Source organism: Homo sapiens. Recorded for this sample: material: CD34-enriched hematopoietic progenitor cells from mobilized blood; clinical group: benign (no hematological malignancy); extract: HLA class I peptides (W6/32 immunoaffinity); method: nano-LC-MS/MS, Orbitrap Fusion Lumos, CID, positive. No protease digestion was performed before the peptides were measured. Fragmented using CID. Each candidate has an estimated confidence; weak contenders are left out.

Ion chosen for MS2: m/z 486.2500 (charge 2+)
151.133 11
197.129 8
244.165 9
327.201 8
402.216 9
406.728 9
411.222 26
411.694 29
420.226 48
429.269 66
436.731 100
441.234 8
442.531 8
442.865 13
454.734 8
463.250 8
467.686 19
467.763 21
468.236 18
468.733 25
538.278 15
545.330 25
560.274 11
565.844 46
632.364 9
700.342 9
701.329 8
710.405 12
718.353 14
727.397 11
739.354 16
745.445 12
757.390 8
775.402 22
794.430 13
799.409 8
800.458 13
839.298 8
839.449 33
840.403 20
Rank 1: GPVFHSNTL
Confidence in the match: very strong
Lower-ranked matches: nothing close
Modifications: none; Chemical formula: C44H66N12O13; Calculated monoisotopic mass: 970.4872 Da; Matched intensity: 15%; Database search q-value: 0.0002; Protein match: Angiomotin (AMOT, Q4VCS5); Protein positions: 1054-1062; Measured neutral mass: 970.485 Da; Order not shown by the fragments: G1-V3, F4-H5, S6-N7
Interpreted peaks: {"b8-H2O 2+": 411.694, "b5": 538.278, "y6-H2O": 700.342, "y6-NH3": 701.329, "y6": 718.353, "b7": 739.354, "y7-H2O": 799.409, "b8": 840.403}